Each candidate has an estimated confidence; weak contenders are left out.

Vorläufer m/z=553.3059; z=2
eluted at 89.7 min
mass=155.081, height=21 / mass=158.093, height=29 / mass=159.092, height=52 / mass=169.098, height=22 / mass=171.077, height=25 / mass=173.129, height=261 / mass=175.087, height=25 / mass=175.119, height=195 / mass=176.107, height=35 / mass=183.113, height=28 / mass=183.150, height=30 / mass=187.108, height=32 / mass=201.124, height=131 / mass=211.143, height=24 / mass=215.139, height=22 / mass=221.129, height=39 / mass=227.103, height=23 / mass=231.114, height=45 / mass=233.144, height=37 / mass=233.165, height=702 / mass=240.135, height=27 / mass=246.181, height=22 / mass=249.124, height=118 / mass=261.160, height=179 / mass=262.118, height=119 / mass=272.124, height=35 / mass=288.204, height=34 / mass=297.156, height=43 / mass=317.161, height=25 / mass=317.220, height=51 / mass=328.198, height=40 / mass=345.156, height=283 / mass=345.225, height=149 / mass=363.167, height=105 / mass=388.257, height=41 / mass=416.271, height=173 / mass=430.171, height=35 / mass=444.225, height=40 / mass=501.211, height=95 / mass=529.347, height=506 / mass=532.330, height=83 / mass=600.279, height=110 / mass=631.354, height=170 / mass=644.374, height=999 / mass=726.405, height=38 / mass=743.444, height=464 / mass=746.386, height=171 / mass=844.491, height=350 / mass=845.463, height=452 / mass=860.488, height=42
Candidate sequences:
  GGFTVDLAGIR: firm
Monoisotopic mass: 1104.5928 Da | Error: +4.1 ppm | Backbone bonds with an ion: 7 of 10 | Observed mass: 1104.597 Da
Peak identities:
mass=155.081, height=21 ? / mass=158.093, height=29 y1-NH3 / mass=159.092, height=52 ? / mass=169.098, height=22 ? / mass=171.077, height=25 ? / mass=173.129, height=261 TV-CO internal / mass=175.087, height=25 ? / mass=175.119, height=195 y1 / mass=176.107, height=35 ? / mass=183.113, height=28 TV-H2O internal / mass=183.150, height=30 ? / mass=187.108, height=32 ? / mass=201.124, height=131 TV internal / mass=211.143, height=24 ? / mass=215.139, height=22 ? / mass=221.129, height=39 FT-CO internal / mass=227.103, height=23 ? / mass=231.114, height=45 FT-H2O internal / mass=233.144, height=37 ? / mass=233.165, height=702 ? / mass=240.135, height=27 ? / mass=246.181, height=22 ? / mass=249.124, height=118 FT internal / mass=261.160, height=179 ? / mass=262.118, height=119 b3 / mass=272.124, height=35 ? / mass=288.204, height=34 y2 / mass=297.156, height=43 ? / mass=317.161, height=25 ? / mass=317.220, height=51 ? / mass=328.198, height=40 y3-NH3 / mass=345.156, height=283 b4-H2O / mass=345.225, height=149 y3 / mass=363.167, height=105 b4 / mass=388.257, height=41 ? / mass=416.271, height=173 ? / mass=430.171, height=35 ? / mass=444.225, height=40 b5-H2O / mass=501.211, height=95 ? / mass=529.347, height=506 y5 / mass=532.330, height=83 ? / mass=600.279, height=110 ? / mass=631.354, height=170 ? / mass=644.374, height=999 y6 / mass=726.405, height=38 ? / mass=743.444, height=464 y7 / mass=746.386, height=171 ? / mass=844.491, height=350 y8 / mass=845.463, height=452 ? / mass=860.488, height=42 ?

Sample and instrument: Protein cleavage by trypsin. Data acquired on Q Exactive.